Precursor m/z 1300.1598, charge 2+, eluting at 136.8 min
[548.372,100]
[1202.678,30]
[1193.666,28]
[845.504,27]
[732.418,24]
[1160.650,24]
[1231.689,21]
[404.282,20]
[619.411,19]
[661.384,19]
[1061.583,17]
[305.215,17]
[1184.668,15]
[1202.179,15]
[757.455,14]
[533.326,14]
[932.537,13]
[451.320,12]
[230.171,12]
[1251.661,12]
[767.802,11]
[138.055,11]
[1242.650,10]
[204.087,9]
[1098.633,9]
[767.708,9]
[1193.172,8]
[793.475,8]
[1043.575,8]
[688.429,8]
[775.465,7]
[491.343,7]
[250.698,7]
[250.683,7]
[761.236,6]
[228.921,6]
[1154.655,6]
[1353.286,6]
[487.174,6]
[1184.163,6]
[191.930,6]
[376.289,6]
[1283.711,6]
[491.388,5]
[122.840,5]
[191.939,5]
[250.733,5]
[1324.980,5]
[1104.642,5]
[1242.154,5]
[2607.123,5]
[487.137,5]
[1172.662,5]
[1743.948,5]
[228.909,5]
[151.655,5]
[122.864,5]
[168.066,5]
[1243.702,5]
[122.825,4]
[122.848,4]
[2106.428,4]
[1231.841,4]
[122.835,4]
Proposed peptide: [TMTpro]-VEQALSEVASS[Phospho]LQSS[Phospho]APK[TMTpro] [0.50] or [TMTpro]-VEQALSEVAS[Phospho]SLQSS[Phospho]APK[TMTpro] [0.25] or [TMTpro]-VEQALSEVAS[Phospho]S[Phospho]LQSSAPK[TMTpro] [0.10] or [TMTpro]-VEQALSEVASS[Phospho]LQS[Phospho]SAPK[TMTpro] [0.05]
Organism: Mus musculus
Peak assignments under the best match:
* 451.320 = y1
* 548.372 = y2
* 619.411 = y3
* 404.282 = b1
* 533.326 = b2
* 661.384 = b3
* 732.418 = b4
* 845.504 = b5
* 932.537 = b6
* 1061.583 = b7
* 1160.650 = b8
* 1231.689 = b9
* 688.429 = y4-98
* 775.465 = y5-98
* 1043.575 = b7-18
* 376.289 = a1
* 305.215 = tag ion

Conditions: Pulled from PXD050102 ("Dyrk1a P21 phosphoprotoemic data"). The sample was sourced from Mus musculus. The study characterises knock-in mice carrying a human autism-linked Dyrk1a frameshift mutation (I48K) and tests whether early chronic lithium treatment rescues their phenotypes. Whole-brain phospho-proteomes were compared between wild-type and mutant mice, vehicle- or lithium-treated, at postnatal day 21. Only two fraction runs are deposited, so each run likely holds several conditions. The sample: material: whole brain; time: postnatal day 21; extract: phosphopeptide immunoaffinity enrichment. Peptides were produced with trypsin as the protease. Spectra were recorded on Orbitrap Fusion using HCD fragmentation.